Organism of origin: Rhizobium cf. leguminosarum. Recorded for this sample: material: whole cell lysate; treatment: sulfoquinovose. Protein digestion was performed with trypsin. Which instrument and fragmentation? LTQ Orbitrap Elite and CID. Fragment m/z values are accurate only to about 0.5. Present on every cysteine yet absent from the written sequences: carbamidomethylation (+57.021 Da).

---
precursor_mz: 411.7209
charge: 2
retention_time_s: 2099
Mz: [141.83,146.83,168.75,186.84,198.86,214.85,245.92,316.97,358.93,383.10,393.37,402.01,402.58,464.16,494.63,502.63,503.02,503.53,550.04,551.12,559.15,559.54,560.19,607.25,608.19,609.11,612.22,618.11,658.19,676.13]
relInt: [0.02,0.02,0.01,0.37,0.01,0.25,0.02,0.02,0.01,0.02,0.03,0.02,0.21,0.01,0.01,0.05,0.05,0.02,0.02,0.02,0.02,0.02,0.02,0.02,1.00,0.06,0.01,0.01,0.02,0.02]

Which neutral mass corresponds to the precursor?
First m/z − 1.00728, then × 2: 821.427 Da.

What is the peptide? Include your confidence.
DVGSFAVK
Confidence in the match: very high

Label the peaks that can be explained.
| m/z | ion |
|---|---|
| 146.83 | y1 |
| 186.84 | a2 |
| 214.85 | b2 |
| 245.92 | y2 |
| 316.97 | y3 |
| 358.93 | b4 |
| 402.58 | precursor-H2O^2 |
| 551.12 | y5 |
| 559.15 | b6-H2O |
| 608.19 | y6 |
| 609.11 | y6 isotope |
| 658.19 | b7-H2O |
| 676.13 | b7 |

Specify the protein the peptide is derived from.
Malate synthase G (glcB, Q937W7, Rhizobium leguminosarum), residues 187 to 194; the same sequence is also encoded elsewhere (other genes: 1).